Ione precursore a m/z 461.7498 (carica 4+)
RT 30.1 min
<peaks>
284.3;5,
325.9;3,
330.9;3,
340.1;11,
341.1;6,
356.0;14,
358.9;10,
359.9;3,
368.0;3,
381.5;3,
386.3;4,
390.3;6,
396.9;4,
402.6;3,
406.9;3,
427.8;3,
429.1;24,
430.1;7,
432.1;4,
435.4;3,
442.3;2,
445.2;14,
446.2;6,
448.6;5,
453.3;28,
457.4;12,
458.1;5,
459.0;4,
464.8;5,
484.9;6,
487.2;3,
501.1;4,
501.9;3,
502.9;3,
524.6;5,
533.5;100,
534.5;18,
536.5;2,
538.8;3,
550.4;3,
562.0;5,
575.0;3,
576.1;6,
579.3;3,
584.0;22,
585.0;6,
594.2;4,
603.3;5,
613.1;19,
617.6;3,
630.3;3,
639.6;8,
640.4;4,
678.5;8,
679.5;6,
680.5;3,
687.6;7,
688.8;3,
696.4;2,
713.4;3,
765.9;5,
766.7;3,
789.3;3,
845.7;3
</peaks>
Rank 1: TTHIPQTPVRPETPNR
Assignment confidence: 99%
Mods: none
Molecular formula: C79H130N26O25
Error: +0.0 ppm
Bonds covered: 6 of 15
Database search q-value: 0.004
Protein: Transcription initiation factor TFIID subunit 3 (TAF3, Q5VWG9)
Protein positions: 327-342
Neutral mass: 1842.970 Da
Fragment ions:
<peaks>
284.3;5 <n/a>,
325.9;3 <n/a>,
330.9;3 <n/a>,
340.1;11 <b3 or b6^2+>,
341.1;6 <n/a>,
356.0;14 <y9^3+>,
358.9;10 <n/a>,
359.9;3 <n/a>,
368.0;3 <n/a>,
381.5;3 <n/a>,
386.3;4 <y3>,
390.3;6 <n/a>,
396.9;4 <n/a>,
402.6;3 <n/a>,
406.9;3 <n/a>,
427.8;3 <n/a>,
429.1;24 <n/a>,
430.1;7 <n/a>,
432.1;4 <n/a>,
435.4;3 <n/a>,
442.3;2 <n/a>,
445.2;14 <n/a>,
446.2;6 <n/a>,
448.6;5 <n/a>,
453.3;28 <b4>,
457.4;12 <prec-H2O^4+>,
458.1;5 <n/a>,
459.0;4 <n/a>,
464.8;5 <n/a>,
484.9;6 <n/a>,
487.2;3 <n/a>,
501.1;4 <n/a>,
501.9;3 <n/a>,
502.9;3 <n/a>,
524.6;5 <n/a>,
533.5;100 <y9^2+>,
534.5;18 <n/a>,
536.5;2 <n/a>,
538.8;3 <n/a>,
550.4;3 <b5>,
562.0;5 <n/a>,
575.0;3 <n/a>,
576.1;6 <n/a>,
579.3;3 <n/a>,
584.0;22 <y10^2+>,
585.0;6 <n/a>,
594.2;4 <n/a>,
603.3;5 <n/a>,
613.1;19 <n/a>,
617.6;3 <n/a>,
630.3;3 <n/a>,
639.6;8 <n/a>,
640.4;4 <n/a>,
678.5;8 <b6>,
679.5;6 <n/a>,
680.5;3 <n/a>,
687.6;7 <n/a>,
688.8;3 <n/a>,
696.4;2 <n/a>,
713.4;3 <y6>,
765.9;5 <n/a>,
766.7;3 <n/a>,
789.3;3 <n/a>,
845.7;3 <n/a>
</peaks>

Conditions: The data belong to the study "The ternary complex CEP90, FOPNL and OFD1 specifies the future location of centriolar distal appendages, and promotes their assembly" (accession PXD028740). The sample derives from Homo sapiens. Sample conditions: strain: HEK293 Flp-In T-REx; material: centrosome-nucleus complexes; extract: streptavidin pull-down (BioID). Protease: trypsin. The spectra come from Orbitrap Fusion, and fragmentation was by CID. Low-resolution MS/MS; allow 0.5 m/z on fragment masses.